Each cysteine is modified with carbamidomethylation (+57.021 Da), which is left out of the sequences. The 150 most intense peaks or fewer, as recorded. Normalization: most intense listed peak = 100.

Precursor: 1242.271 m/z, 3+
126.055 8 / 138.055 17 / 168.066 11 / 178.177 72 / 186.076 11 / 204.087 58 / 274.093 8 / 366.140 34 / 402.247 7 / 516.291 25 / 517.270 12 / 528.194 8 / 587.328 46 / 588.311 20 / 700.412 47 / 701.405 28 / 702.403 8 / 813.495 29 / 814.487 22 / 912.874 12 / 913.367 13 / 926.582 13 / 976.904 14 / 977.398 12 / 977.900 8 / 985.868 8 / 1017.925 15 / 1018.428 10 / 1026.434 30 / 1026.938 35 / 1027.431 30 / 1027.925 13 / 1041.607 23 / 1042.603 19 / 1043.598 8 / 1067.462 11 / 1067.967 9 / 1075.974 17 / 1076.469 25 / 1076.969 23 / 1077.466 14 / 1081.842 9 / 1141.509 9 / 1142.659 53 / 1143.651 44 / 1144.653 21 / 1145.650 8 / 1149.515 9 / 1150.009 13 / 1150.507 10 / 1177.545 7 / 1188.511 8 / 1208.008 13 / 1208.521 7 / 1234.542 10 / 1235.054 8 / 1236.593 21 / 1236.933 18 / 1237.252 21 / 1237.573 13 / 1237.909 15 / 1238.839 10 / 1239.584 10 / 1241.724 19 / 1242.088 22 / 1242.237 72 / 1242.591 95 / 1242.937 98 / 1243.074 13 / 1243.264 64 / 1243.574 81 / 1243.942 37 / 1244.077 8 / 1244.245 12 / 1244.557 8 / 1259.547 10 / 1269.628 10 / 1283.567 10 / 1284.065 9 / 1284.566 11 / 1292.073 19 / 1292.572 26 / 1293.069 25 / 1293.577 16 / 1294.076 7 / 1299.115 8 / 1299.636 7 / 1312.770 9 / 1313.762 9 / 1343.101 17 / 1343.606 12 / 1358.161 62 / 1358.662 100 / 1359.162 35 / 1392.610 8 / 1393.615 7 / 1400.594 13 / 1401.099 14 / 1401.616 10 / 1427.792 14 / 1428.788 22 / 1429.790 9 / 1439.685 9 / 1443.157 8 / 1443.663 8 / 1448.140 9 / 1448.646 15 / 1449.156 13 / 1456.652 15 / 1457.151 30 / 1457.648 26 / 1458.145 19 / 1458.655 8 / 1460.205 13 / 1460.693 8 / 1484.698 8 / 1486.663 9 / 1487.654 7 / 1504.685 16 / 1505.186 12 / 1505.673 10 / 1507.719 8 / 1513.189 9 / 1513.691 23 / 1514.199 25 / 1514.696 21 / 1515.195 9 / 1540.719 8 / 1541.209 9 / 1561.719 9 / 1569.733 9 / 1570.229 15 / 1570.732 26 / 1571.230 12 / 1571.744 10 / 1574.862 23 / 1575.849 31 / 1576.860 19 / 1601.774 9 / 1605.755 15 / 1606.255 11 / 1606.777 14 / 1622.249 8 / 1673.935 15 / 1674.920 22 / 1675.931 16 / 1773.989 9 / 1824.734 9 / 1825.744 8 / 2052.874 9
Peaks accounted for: y3 = 402.247, y4 = 516.291, y5 = 587.328, y6 = 700.412, y7 = 813.495, b15++ = 912.874, b15++ isotope = 913.367, y8 = 926.582, b16++ = 976.904, b16++ isotope = 977.398, b16++ 2nd isotope = 977.900, b17-NH3++ = 1017.925, b17-NH3++ isotope = 1018.428, b17++ = 1026.434, b17++ isotope = 1026.938, b17++ 2nd isotope = 1027.431, b17++ 3rd isotope = 1027.925, y9 = 1041.607, y9 isotope = 1042.603, y9 2nd isotope = 1043.598, b18-NH3++ = 1067.462, b18-NH3++ isotope = 1067.967, b18++ = 1075.974, b18++ isotope = 1076.469, b18++ 2nd isotope = 1076.969, b18++ 3rd isotope = 1077.466, y10 = 1142.659, b19++ = 1149.515, b19++ isotope = 1150.009, b19++ 2nd isotope = 1150.507, prec-NH3+++ = 1236.593, prec-NH3+++ isotope = 1236.933, b22-NH3++ = 1283.567, b22-NH3++ isotope = 1284.065, b22-NH3++ 2nd isotope = 1284.566, b22++ = 1292.073, b22++ isotope = 1292.572, b22++ 2nd isotope = 1293.069, b22++ 3rd isotope = 1293.577, y12 = 1312.770, y13 = 1427.792, y13 isotope = 1428.788, y13 2nd isotope = 1429.790, b25++ = 1456.652, b25++ isotope = 1457.151, b25++ 2nd isotope = 1457.648, b25++ 3rd isotope = 1458.145, b26-NH3++ = 1504.685, b26-NH3++ isotope = 1505.186, b26++ = 1513.189, b26++ isotope = 1513.691, b26++ 2nd isotope = 1514.199, b26++ 3rd isotope = 1514.696, b27++ = 1569.733, b27++ isotope = 1570.229, b27++ 2nd isotope = 1570.732, b27++ 3rd isotope = 1571.230, y14 = 1574.862, y15 = 1673.935, b15 = 1824.734, b15 isotope = 1825.744
Assignment: EIYCHMTCATDTNNIQVVFDAVTDIIIANNLR
Assignment confidence: highly likely, 90%
Could also be: none close
Molecular formula: C159H254N44O53S3 | Calculated mass: 3723.7695 Da | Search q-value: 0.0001 | Observed mass: 3723.791 Da | Stretches of unproven order: E1-I15, A21-V22, N30-R32

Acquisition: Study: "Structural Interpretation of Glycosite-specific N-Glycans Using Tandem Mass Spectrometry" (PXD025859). Digestion: trypsin. Tandem mass spectra were obtained on Orbitrap Fusion Lumos by means of HCD fragmentation.